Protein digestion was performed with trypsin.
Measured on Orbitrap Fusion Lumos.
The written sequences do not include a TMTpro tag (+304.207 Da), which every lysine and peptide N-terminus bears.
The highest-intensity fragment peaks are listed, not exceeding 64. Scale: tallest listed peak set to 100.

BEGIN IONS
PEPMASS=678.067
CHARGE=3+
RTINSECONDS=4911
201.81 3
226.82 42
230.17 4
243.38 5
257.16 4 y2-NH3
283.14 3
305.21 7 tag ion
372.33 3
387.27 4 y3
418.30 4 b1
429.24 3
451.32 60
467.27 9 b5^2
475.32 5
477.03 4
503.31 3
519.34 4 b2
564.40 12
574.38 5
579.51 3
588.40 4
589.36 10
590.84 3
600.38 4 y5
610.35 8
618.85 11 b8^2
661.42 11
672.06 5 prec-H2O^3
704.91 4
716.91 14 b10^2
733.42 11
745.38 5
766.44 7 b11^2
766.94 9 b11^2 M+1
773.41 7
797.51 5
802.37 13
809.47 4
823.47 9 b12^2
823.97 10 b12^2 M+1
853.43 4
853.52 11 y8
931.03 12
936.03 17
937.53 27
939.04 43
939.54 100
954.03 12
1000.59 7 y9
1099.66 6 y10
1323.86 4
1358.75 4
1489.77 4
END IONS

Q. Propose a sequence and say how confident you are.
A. {"LTREEVFGPVVNLVR": 0.99}